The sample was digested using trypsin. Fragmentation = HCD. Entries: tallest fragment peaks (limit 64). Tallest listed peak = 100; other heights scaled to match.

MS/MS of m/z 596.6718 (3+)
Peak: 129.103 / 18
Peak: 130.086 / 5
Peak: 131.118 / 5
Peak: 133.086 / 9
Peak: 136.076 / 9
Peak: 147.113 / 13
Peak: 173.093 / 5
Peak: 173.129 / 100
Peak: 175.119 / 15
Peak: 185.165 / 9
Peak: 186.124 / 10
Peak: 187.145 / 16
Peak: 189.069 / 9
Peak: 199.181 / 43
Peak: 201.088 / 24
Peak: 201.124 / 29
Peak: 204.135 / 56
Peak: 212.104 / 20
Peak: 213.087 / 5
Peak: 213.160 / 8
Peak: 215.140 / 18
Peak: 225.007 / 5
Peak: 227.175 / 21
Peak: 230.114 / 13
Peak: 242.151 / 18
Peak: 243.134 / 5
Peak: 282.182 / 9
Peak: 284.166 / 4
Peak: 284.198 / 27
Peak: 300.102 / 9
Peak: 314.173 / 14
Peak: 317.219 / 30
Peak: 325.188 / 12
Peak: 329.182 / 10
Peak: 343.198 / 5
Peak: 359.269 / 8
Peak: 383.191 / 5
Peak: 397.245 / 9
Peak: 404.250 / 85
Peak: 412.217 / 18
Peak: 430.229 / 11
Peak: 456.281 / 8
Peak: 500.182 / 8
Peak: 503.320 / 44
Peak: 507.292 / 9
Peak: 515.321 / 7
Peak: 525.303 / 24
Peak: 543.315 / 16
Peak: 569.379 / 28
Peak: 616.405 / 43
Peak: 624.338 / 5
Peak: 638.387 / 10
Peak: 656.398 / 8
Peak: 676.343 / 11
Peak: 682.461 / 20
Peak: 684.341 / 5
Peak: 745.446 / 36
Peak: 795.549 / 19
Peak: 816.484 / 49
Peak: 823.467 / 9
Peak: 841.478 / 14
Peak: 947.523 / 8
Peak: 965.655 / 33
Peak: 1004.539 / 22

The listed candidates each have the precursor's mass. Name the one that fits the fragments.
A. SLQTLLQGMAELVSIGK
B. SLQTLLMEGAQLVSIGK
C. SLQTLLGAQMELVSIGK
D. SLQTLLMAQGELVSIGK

SLQTLLQGMAELVSIGK, labeled A. Per candidate, the matched b and y ions number 16 for A, 11 for B, 13 for C and 12 for D.

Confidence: 99%
Ions assigned: 147.11 -> y1 | 204.14 -> y2 | 317.22 -> y3 | 404.25 -> y4 | 503.32 -> y5 | 616.41 -> y6 | 745.45 -> y7 | 816.48 -> y8 | 947.52 -> y9 | 1004.54 -> y10 | 201.12 -> b2 | 329.18 -> b3 | 430.23 -> b4 | 543.32 -> b5 | 656.40 -> b6 | 841.48 -> b8 | 129.10 -> y1-H2O | 130.09 -> y1-NH3 | 186.12 -> y2-H2O | 412.22 -> b4-H2O | 525.30 -> b5-H2O | 638.39 -> b6-H2O | 823.47 -> b8-H2O | 173.13 -> a2 | 515.32 -> a5 | 173.09 -> int. AE-CO | 185.17 -> int. LV-CO | 187.15 -> int. TL-CO | 189.07 -> int. GM | 199.18 -> int. LL-CO | 201.09 -> int. AE | 212.10 -> int. QT-H2O | 213.16 -> int. LV | 215.14 -> int. TL | 227.18 -> int. LL | 230.11 -> int. QT | 242.15 -> int. LQ | 243.13 -> int. EL | 314.17 -> int. AEL | 325.19 -> int. LQT-H2O | 343.20 -> int. LQT | 456.28 -> int. LQTL